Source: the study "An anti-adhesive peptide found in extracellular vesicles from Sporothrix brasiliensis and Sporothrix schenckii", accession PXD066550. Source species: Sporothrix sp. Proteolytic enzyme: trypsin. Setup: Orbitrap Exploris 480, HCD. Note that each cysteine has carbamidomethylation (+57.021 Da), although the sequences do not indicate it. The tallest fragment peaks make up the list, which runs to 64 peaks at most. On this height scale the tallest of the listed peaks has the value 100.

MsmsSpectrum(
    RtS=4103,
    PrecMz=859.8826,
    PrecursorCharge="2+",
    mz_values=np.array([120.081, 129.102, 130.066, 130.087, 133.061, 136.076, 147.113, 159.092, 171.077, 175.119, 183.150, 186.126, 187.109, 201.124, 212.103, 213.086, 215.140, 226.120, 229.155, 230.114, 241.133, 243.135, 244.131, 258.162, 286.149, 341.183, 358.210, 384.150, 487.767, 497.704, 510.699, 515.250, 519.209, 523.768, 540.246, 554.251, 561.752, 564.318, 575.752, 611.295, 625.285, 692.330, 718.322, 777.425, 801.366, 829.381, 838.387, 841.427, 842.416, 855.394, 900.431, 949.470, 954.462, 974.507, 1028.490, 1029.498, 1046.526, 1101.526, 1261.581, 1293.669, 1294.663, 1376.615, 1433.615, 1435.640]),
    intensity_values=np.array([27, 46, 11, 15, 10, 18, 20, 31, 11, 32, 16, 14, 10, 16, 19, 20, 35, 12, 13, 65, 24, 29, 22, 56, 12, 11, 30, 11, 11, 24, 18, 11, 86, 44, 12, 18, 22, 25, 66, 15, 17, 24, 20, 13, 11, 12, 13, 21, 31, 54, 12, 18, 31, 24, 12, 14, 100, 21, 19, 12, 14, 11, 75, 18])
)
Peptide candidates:
1. WVGDCFVYTNSTNR 99%
Molecular formula: C75H107N21O24S | Share of listed intensity explained: 25% | Backbone bonds with an ion: 7 of 13 | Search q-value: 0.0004 | Protein match: Coatomer subunit beta' (SEC27, A0ABP0DL38) | Neutral mass: 1717.751 Da | Order not fixed by the main ion series: W1-V2, G3-D4, T9-N13
Peak assignments: 175.119 (y1), 692.330 (y6), 855.394 (y7), 954.462 (y8), 1101.526 (y9), 1261.581 (y10), 1433.615 (y12), 258.162 (a2), 120.081 (imm. F), 136.076 (imm. Y), 159.092 (imm. W)